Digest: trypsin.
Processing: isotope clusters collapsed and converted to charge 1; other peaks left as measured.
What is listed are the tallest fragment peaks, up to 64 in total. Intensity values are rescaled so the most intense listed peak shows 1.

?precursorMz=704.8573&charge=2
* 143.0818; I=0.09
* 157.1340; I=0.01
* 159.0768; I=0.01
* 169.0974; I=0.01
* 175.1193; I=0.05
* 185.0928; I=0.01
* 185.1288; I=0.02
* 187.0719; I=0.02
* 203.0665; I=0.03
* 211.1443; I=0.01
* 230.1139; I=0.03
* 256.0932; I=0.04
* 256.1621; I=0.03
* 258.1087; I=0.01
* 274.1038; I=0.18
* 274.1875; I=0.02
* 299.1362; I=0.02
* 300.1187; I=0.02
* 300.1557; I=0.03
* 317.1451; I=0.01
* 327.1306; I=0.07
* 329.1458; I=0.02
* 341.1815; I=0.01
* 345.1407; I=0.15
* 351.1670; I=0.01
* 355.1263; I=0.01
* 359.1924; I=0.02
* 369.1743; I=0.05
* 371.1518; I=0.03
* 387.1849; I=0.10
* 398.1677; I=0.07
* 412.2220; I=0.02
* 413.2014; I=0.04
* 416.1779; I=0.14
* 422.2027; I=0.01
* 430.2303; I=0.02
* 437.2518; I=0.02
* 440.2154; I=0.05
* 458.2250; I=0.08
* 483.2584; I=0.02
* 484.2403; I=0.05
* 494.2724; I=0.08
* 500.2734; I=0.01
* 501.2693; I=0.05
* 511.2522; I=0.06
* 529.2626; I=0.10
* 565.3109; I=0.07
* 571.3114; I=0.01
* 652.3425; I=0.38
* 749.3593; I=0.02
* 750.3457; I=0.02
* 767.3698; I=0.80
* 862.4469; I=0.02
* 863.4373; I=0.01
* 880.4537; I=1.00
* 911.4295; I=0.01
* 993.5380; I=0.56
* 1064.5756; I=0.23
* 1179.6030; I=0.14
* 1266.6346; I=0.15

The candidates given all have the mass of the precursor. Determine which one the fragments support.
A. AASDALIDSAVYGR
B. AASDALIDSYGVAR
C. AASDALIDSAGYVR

AASDALIDSAGYVR, choice C. The matched b and y ions number 15 for A, 14 for B and 17 for C.

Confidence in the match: 99%
Peaks accounted for: 143.08 -> b2, 157.13 -> internal AL-CO, 159.08 -> internal AS, 175.12 -> y1, 185.13 -> internal AL, 187.07 -> internal DA, 203.07 -> internal SD, 230.11 -> b3, 256.09 -> internal ASD-H2O, 274.10 -> internal ASD, 274.19 -> y2, 300.16 -> internal DAL, 317.15 -> a4, 327.13 -> b4-H2O, 345.14 -> b4, 387.18 -> internal SDAL, 398.17 -> b5-H2O, 416.18 -> b5, 437.25 -> y3, 494.27 -> y4, 501.27 -> a6, 511.25 -> b6-H2O, 529.26 -> b6, 565.31 -> y5, 652.34 -> y6, 749.36 -> y7-H2O, 750.35 -> y7-NH3, 767.37 -> y7, 862.45 -> y8-H2O, 880.45 -> y8, 993.54 -> y9, 1064.58 -> y10, 1179.60 -> y11, 1266.63 -> y12